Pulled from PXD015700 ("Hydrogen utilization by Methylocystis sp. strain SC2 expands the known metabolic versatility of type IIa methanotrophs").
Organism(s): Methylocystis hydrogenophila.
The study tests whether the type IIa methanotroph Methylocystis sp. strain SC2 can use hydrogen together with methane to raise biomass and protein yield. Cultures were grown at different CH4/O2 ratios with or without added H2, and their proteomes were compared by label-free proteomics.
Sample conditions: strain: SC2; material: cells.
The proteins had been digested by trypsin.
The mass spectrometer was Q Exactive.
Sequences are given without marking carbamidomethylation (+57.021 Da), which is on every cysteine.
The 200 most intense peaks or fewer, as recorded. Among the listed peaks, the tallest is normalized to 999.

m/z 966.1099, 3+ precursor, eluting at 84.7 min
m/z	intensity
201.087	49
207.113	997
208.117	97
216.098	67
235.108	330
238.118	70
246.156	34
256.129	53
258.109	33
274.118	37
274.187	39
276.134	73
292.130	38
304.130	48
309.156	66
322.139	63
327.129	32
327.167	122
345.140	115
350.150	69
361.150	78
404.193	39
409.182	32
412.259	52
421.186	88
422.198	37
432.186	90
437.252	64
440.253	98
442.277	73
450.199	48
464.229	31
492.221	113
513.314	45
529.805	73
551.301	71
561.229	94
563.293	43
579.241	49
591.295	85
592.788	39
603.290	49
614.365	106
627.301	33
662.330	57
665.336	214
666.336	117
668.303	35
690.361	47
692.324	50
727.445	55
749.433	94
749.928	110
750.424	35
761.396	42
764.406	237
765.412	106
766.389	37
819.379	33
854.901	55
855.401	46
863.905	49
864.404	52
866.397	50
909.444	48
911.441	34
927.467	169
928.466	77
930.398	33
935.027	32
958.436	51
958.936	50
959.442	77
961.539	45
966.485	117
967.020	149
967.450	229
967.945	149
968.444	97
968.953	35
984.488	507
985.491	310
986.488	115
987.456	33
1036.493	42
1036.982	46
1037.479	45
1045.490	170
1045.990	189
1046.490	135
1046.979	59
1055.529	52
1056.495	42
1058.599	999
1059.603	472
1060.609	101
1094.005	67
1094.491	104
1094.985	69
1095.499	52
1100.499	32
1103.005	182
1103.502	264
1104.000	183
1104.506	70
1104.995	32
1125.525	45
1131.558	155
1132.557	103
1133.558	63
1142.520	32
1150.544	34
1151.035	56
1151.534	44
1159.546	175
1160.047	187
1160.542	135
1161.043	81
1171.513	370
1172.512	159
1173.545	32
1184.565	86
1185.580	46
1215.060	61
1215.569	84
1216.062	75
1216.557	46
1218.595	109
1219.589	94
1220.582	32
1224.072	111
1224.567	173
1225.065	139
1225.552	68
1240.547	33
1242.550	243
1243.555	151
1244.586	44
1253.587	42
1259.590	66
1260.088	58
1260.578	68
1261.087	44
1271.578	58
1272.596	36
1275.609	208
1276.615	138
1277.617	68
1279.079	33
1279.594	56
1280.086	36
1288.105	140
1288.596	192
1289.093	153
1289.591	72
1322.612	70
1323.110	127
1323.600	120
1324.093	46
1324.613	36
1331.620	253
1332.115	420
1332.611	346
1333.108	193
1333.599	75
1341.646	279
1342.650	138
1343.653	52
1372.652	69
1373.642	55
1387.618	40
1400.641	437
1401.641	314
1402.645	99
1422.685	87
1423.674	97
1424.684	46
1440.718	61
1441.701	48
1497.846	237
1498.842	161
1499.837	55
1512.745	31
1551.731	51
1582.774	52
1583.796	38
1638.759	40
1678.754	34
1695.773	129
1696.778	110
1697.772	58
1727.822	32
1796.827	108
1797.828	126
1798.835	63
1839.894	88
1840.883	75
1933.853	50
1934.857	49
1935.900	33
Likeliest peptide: TFSGAEVDGVHTGSEFGSFGYVNNYVR
Est. probability: 99%
Modifications: none
Chemical formula: C129H182N34O43
Theoretical neutral mass: 2895.3100 Da
Error: -0.7 ppm
Matched intensity: 28%
Cleavages seen: 17 of 26
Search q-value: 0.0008
Protein match: TonB-dependent receptor (F7D13_10790, A0ABX6EMH0)
Position in protein: 183-209
Order not fixed by the main ion series: T1-V7, G9-H11, V26-R27
Explained peaks: 216.098 int SGA, 258.109 int GAE, 274.118 int FSG-H2O, 274.187 y2, 292.130 int FSG, 345.140 int SGAE, 409.182 int DGVH, 437.252 y3, 551.301 y4, 665.336 y5, 666.336 y5 isotope, 692.324 b7, 764.406 y6, 765.412 y6 isotope, 927.467 y7, 928.466 y7 isotope, 958.436 y17-H2O²⁺, 958.936 y17-H2O²⁺ isotope, 959.442 y17-H2O²⁺ 2nd isotope, 984.488 y8, 985.491 y8 isotope, 986.488 y8 2nd isotope, 1036.493 y19-H2O²⁺, 1036.982 y19-NH3²⁺, 1037.479 y19-NH3²⁺ isotope, 1045.490 y19²⁺, 1045.990 y19²⁺ isotope, 1046.490 y19²⁺ 2nd isotope, 1094.005 y20-H2O²⁺, 1094.491 y20-NH3²⁺, 1094.985 y20-NH3²⁺ isotope, 1100.499 b11, 1103.005 y20²⁺, 1103.502 y20²⁺ isotope, 1104.000 y20²⁺ 2nd isotope, 1104.506 y20²⁺ 3rd isotope, 1131.558 y9, 1132.557 y9 isotope, 1133.558 y9 2nd isotope, 1218.595 y10, 1219.589 y10 isotope, 1220.582 y10 2nd isotope, 1240.547 b13-H2O, 1275.609 y11, 1276.615 y11 isotope, 1277.617 y11 2nd isotope, 1422.685 y12, 1551.731 y13, 1638.759 y14, 1678.754 b17, 1695.773 y15, 1696.778 y15 isotope, 1697.772 y15 2nd isotope, 1796.827 y16, 1797.828 y16 isotope, 1798.835 y16 2nd isotope
Likely co-fragmented peptide: FQPRPEASAAESEPGTALPSFITAPVAR, 3+, precursor 966.50. Ions: 246.156 y2, 276.134 b2, 442.277 y4, 513.314 y5, 614.365 y6, 727.445 y7, 1055.529 b10, 1058.599 y10, 1184.565 b11, 1400.641 b13, 1497.846 y15, 1839.894 b18